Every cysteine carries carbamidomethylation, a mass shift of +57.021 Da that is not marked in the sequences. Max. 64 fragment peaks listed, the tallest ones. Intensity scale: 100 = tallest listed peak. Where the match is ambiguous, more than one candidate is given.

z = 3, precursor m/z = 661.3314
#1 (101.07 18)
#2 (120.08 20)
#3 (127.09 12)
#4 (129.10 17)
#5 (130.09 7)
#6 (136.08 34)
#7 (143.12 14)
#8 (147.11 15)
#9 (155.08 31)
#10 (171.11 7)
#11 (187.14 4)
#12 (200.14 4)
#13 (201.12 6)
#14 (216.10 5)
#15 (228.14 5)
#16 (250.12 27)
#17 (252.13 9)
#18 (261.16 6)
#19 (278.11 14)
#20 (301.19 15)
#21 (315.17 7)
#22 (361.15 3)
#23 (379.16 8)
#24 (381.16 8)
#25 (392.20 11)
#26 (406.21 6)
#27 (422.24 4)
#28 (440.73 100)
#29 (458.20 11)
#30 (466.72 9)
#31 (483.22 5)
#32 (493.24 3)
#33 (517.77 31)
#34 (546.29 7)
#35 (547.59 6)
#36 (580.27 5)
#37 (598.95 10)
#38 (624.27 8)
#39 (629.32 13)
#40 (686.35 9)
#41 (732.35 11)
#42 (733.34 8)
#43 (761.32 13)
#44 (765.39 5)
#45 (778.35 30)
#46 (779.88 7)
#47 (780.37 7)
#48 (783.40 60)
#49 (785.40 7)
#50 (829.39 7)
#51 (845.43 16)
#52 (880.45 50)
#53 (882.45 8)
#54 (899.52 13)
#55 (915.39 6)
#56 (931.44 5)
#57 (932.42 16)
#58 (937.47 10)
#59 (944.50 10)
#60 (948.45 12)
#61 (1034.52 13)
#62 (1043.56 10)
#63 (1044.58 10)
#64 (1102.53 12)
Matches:
1. GLPGPPGSNGNPGPPGPSGSPGK (confidence 99%)
Theoretical neutral mass: 1980.9654 Da | Organism: Homo sapiens | Precursor neutral mass: 1980.972 Da | Order not shown by the fragments: G1-L2, P3-G4, G7-N11, P17-S20, P21-G22
Matched peaks:
#1 (101.07 18) = unassigned
#2 (120.08 20) = unassigned
#3 (127.09 12) = internal PG-CO
#4 (129.10 17) = y1-H2O
#5 (130.09 7) = y1-NH3
#6 (136.08 34) = unassigned
#7 (143.12 14) = a2
#8 (147.11 15) = y1
#9 (155.08 31) = internal PG
#10 (171.11 7) = b2
#11 (187.14 4) = unassigned
#12 (200.14 4) = unassigned
#13 (201.12 6) = unassigned
#14 (216.10 5) = unassigned
#15 (228.14 5) = unassigned
#16 (250.12 27) = unassigned
#17 (252.13 9) = internal PGP
#18 (261.16 6) = unassigned
#19 (278.11 14) = unassigned
#20 (301.19 15) = y3
#21 (315.17 7) = y7(2+)
#22 (361.15 3) = unassigned
#23 (379.16 8) = unassigned
#24 (381.16 8) = unassigned
#25 (392.20 11) = y9(2+)
#26 (406.21 6) = internal PGPPG
#27 (422.24 4) = b5
#28 (440.73 100) = y10(2+)
#29 (458.20 11) = unassigned
#30 (466.72 9) = unassigned
#31 (483.22 5) = internal PGPSGS
#32 (493.24 3) = internal PGPPGS
#33 (517.77 31) = y12(2+)
#34 (546.29 7) = unassigned
#35 (547.59 6) = unassigned
#36 (580.27 5) = unassigned
#37 (598.95 10) = unassigned
#38 (624.27 8) = unassigned
#39 (629.32 13) = y7
#40 (686.35 9) = y8
#41 (732.35 11) = y17(2+)
#42 (733.34 8) = unassigned
#43 (761.32 13) = unassigned
#44 (765.39 5) = y9-H2O
#45 (778.35 30) = unassigned
#46 (779.88 7) = unassigned
#47 (780.37 7) = unassigned
#48 (783.40 60) = y9
#49 (785.40 7) = unassigned
#50 (829.39 7) = y19(2+)
#51 (845.43 16) = unassigned
#52 (880.45 50) = y10
#53 (882.45 8) = unassigned
#54 (899.52 13) = unassigned
#55 (915.39 6) = unassigned
#56 (931.44 5) = unassigned
#57 (932.42 16) = unassigned
#58 (937.47 10) = y11
#59 (944.50 10) = unassigned
#60 (948.45 12) = b11
#61 (1034.52 13) = y12
#62 (1043.56 10) = unassigned
#63 (1044.58 10) = unassigned
#64 (1102.53 12) = b13

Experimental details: Source organism: Homo sapiens. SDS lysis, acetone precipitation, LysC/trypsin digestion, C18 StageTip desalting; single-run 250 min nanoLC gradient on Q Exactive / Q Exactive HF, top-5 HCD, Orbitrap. Sample details: material: cell line; strain: TOV112D. Proteolysis was carried out with trypsin. Which fragmentation method? HCD.